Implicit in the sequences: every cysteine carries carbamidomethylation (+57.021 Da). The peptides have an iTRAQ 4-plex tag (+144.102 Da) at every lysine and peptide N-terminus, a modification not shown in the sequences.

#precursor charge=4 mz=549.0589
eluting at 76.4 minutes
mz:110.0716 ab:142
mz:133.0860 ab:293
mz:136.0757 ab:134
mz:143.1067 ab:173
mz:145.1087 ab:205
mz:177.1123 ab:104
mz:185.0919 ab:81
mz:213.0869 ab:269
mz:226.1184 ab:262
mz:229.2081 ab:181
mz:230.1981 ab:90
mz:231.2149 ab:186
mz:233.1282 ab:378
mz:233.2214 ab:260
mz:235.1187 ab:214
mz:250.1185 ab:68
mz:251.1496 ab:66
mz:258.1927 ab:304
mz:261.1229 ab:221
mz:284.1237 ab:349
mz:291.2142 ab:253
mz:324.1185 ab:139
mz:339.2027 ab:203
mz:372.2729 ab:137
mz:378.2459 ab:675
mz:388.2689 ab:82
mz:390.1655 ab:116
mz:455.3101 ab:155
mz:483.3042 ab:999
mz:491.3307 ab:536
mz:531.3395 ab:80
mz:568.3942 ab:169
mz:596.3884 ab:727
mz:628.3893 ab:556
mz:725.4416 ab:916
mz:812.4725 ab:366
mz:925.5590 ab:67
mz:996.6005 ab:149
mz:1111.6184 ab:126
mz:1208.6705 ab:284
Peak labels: {"291.2142": "y1 +K", "378.2459": "y2 +S", "491.3307": "y3 +L", "628.3893": "y4 +H", "725.4416": "y5 +P", "812.4725": "y6 +S", "925.5590": "y7 +L", "996.6005": "y8 +A", "1111.6184": "y9 +D", "1208.6705": "y10 +P", "258.1927": "b1 +L", "483.3042": "b3 +PQ", "596.3884": "b4 +L", "230.1981": "a1", "455.3101": "a3", "568.3942": "a4", "185.0919": "internal SP", "213.0869": "internal PD", "226.1184": "internal PQ", "233.1282": "internal PY-CO", "235.1187": "internal PH", "251.1496": "internal HL", "261.1229": "internal PY", "284.1237": "internal PDA", "339.2027": "internal PQL", "390.1655": "internal PYE", "110.0716": "imm(H)", "136.0757": "imm(Y)", "145.1087": "intact tag"}
Top hit: LPQLPYEPDALSPHLSK
Match confidence: confident
Modified residues: only the fixed ones | Formula: C96[13C]6H161N23[15N]2O28 | Monoisotopic mass: 2192.2085 Da | Cleavages seen: 13 of 16 | Precursor neutral mass: 2192.206 Da

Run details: Derived from Neisseria gonorrhoeae. Experimental condition: material: cells; medium: GC agar; time: 20 h growth; extract: whole-cell lysate, tryptic peptides; itraq channels: reference strain ATCC 49226 (114) and three cephalosporin-resistant clinical isolates (115, 116, 117). Enzyme: trypsin. The spectra were recorded on Q Exactive.